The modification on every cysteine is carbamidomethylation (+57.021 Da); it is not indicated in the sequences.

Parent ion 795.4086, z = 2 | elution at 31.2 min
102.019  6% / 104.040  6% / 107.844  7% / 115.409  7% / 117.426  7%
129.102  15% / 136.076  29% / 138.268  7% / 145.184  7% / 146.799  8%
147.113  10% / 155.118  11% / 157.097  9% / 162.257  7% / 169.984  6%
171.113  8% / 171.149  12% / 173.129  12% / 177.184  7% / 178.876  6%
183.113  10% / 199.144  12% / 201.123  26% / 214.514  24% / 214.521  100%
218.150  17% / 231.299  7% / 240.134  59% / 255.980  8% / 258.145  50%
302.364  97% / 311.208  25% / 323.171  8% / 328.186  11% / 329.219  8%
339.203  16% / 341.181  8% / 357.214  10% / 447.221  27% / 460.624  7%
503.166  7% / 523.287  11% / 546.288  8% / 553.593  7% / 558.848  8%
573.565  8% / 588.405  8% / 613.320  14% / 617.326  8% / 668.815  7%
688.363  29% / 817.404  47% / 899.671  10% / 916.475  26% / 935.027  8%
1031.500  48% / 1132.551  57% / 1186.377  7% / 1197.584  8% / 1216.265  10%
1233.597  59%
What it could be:
- VGTVTTN[Deamidated]VEAAVNDAK (0.99)
PTMs: deamidation on N7; Calculated mass: 1588.7944 Da; Backbone bonds with an ion: 13 of 15; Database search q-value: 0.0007; Species: Legionella pneumophila; Order taken from the database: V1-G2, N13-D14
Peak annotations:
a2 129.102
y1 147.113
b2 157.097
int(AV) 171.113
y2-NH3 201.123
y2 218.150
b3-H2O 240.134
b3 258.145
a4 329.219
b4-H2O 339.203
b4 357.214
y4 447.221
y5 546.288
y6 617.326
y7 688.363
y8 817.404
y9 916.475
y10 1031.500
y11 1132.551
y12 1233.597

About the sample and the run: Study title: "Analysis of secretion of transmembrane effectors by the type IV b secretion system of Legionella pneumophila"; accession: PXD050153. Sample origin: Legionella pneumophila. Digestion protease: trypsin. Acquisition details: instrument Q Exactive, fragmentation HCD.